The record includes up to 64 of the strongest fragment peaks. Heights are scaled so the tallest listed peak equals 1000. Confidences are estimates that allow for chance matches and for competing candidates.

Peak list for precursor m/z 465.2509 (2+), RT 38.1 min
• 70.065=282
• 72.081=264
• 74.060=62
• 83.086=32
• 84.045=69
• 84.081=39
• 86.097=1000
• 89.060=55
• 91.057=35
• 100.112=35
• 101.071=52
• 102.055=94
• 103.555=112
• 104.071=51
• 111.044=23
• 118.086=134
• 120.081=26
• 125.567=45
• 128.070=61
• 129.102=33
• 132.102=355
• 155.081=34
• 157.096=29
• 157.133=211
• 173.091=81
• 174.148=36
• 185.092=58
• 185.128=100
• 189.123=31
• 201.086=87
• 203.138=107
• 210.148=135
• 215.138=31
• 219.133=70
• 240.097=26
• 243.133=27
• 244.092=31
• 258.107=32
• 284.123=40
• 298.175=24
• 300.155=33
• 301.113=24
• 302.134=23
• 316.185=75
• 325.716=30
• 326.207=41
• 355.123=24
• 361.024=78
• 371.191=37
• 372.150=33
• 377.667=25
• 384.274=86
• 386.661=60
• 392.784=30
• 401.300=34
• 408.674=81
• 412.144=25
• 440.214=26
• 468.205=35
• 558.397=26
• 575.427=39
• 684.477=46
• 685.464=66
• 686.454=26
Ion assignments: y1 +L (132.102), y2 +A (203.138), b2 +LE (243.133), b3 +Q (371.191), y2-H2O (185.128), a2 (215.138), int GDA (244.092), int DAL (300.155), int QGD (301.113), int QGDA (372.150), immonium E-H2O (84.045), immonium L/I (86.097), immonium Q (101.071), immonium E (102.055)
Sequence: LEQGDALAL, very likely
Modifications: none | Theoretical neutral mass: 928.4866 Da | Precursor error: +0.7 ppm | Explained intensity: 39% | Backbone bonds with an ion: 4 of 8 | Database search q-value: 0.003 | From protein: Ras GTPase-activating-like protein IQGAP1 (IQGAP1, P46940) | Residues the ladder does not order: L1-E2, G4-L7

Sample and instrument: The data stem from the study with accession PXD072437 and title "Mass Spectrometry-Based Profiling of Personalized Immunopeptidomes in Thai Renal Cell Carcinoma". This sample is of Homo sapiens origin. Sample conditions: material: kidney tumour tissue; clinical group: renal cell carcinoma; extract: HLA class I immunopeptides (W6/32 immunoprecipitation); fraction: 3. Protease treatment was omitted before the peptides were measured. Measured on Q Exactive HF.